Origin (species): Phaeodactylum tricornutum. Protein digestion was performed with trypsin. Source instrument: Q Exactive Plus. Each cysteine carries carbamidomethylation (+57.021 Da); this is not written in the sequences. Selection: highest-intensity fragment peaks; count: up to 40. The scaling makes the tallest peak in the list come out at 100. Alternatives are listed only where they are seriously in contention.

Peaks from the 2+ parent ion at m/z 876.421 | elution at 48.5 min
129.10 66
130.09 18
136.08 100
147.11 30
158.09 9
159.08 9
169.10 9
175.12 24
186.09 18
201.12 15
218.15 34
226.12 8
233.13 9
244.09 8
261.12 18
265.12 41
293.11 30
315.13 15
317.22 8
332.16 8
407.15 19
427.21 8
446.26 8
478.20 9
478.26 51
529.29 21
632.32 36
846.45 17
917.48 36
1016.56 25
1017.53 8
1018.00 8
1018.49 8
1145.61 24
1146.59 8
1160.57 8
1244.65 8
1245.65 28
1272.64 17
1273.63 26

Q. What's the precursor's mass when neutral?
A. 1750.827 Da, where the mass equals 2 times (m/z − 1.00728).

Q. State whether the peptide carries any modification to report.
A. No, nothing to report.

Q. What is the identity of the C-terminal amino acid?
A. Lysine, K.

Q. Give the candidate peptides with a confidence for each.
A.
* YENAEEVATIGEEVAK - 0.99

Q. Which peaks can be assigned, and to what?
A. y1-18 at 129.10, y1-17 at 130.09, Y immonium at 136.08, y1 at 147.11, NA-28 internal at 158.09, NA internal at 186.09, y2-17 at 201.12, y2 at 218.15, EN internal at 244.09, a2 at 265.12, b2 at 293.11, ENA internal at 315.13, y3 at 317.22, b3 at 407.15, y4 at 446.26, b4 at 478.20, y6 at 632.32, y8 at 846.45, y9 at 917.48, y10 at 1016.56, y11 at 1145.61

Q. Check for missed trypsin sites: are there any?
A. No missed cleavages.

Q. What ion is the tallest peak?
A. You are looking at Y immonium at m/z 136.08, which corresponds to the immonium ion of tyrosine.

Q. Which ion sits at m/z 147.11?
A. Peak at m/z 147.11, assigned y1: the last residue (K), charge 1+.

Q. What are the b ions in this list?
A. b2, b3 and b4.